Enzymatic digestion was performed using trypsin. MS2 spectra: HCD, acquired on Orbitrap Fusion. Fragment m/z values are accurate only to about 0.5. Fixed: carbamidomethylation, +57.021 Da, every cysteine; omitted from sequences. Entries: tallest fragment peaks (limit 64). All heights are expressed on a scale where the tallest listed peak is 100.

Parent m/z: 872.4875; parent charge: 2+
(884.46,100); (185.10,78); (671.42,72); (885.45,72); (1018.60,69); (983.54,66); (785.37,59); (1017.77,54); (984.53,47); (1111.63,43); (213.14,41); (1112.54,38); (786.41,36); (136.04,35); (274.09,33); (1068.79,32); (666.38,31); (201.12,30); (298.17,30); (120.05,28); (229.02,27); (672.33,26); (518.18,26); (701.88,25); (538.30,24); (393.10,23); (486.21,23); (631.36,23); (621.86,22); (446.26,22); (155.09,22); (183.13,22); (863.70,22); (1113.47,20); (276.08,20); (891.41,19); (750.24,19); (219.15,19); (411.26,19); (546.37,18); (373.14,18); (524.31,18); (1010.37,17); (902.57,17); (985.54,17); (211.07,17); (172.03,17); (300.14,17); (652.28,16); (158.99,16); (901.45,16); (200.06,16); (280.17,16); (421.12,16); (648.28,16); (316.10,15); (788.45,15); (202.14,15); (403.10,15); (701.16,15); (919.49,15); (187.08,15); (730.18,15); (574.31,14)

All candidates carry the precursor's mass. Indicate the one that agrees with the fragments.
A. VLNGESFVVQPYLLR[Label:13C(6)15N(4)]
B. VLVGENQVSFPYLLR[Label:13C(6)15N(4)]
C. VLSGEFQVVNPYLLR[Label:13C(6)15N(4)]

Pick C, VLSGEFQVVNPYLLR[Label:13C(6)15N(4)]. Per candidate, the matched b and y ions number 6 for A, 6 for B and 12 for C.

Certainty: 99%
Peak assignments: y7 = 884.46; y1 or a2 = 185.10; y5 = 671.42; y7 iso1 = 885.45; y8 = 983.54; y6 = 785.37; y8 iso1 = 984.53; y9 = 1111.63; b2 = 213.14; y9 iso1 = 1112.54; y6 iso1 = 786.41; Y immonium = 136.04; y2 = 298.17; F immonium = 120.05; y5 iso1 = 672.33; b5 = 486.21; prec-H2O++ = 863.70; y3 = 411.26; b3 = 300.14; y2-H2O = 280.17; y4 = 574.31